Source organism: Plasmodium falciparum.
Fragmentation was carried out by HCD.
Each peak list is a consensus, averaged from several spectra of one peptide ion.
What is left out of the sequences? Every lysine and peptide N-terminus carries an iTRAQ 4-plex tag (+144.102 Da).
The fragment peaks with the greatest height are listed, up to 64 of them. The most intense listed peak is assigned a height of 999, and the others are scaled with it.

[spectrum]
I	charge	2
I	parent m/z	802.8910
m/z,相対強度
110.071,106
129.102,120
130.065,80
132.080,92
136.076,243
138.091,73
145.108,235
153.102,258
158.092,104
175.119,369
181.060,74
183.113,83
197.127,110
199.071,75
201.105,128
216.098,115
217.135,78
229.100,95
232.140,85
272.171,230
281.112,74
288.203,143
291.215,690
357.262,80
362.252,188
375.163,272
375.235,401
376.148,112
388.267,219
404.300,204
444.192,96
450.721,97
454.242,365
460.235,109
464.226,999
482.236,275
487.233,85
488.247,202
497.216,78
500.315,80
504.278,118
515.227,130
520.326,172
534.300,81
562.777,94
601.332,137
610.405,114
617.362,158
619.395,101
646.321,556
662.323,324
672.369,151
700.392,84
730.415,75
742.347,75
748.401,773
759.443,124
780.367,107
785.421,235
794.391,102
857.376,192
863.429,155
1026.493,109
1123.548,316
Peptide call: SYSPYDMLESIR (0.99)
Molecular formula: C68[13C]3H109N16[15N]O23S; Calculated monoisotopic mass: 1603.7674 Da; Intensity explained: 44%; Cleavages seen: 10 of 11
Peak labels: imm(Y) = 136.08 | cleaved tag = 145.11 | y1-NH3 = 158.09 | y1 = 175.12 | b1 = 232.14 | y2 = 288.20 | y3 = 375.24 | internal PYD = 376.15 | a3 = 454.24 | b3-H2O = 464.23 | b3 = 482.24 | y4 = 504.28 | y5 = 617.36 | b5 = 742.35 | y6 = 748.40 | b6 = 857.38 | y7 = 863.43 | y8 = 1026.49 | y9 = 1123.55